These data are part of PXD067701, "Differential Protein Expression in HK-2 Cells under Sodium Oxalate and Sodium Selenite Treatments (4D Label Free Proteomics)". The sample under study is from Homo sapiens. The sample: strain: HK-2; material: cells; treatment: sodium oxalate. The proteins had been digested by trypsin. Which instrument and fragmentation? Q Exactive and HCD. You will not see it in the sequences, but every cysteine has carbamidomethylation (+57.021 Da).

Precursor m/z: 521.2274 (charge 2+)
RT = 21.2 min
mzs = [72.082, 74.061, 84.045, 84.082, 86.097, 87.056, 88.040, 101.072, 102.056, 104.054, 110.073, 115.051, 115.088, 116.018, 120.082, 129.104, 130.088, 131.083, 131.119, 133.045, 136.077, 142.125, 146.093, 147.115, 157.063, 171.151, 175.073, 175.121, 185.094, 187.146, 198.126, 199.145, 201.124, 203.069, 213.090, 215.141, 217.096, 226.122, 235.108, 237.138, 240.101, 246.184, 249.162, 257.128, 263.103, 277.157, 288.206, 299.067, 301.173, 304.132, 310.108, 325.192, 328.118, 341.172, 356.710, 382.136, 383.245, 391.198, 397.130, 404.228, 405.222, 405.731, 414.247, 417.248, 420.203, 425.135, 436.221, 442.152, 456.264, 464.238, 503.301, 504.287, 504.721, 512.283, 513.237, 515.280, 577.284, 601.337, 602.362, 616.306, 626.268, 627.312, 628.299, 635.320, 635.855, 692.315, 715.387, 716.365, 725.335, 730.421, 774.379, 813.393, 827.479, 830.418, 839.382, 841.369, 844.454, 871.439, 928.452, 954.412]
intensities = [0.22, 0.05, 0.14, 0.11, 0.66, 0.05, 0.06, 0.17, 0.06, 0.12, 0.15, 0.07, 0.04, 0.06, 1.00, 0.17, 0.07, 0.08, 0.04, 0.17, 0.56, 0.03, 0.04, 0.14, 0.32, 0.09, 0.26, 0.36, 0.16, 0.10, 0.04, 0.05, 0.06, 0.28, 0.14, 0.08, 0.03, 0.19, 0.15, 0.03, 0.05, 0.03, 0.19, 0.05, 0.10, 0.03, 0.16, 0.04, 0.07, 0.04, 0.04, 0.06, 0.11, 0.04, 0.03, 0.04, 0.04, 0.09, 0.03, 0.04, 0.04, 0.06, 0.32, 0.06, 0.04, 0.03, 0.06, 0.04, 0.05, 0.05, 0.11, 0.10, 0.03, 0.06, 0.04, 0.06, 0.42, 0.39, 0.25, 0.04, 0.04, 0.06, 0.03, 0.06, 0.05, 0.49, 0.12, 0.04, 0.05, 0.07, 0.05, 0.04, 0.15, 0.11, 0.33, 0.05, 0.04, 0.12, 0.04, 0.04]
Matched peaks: 84.045 imm(E-H2O), 86.097 imm(L/I), 88.040 imm(D), 102.056 imm(E), 120.082 imm(F), 133.045 imm(C(cam)), 175.073 a2, 175.121 y1, 203.069 b2, 288.206 y2, 417.248 y3, 577.284 y4, 692.315 y5, 839.382 y6, 954.412 y7
Proposed sequence: SDFDCELR
Estimated probability: 99%
Chemical formula: C42H64N12O17S | Theoretical neutral mass: 1040.4233 Da | Backbone bonds with an ion: 7 of 7 | Protein: Heterogeneous nuclear ribonucleoprotein K (HNRNPK, P61978) | Location: 141-148 | Protein's organism: Homo sapiens | Neutral mass: 1040.440 Da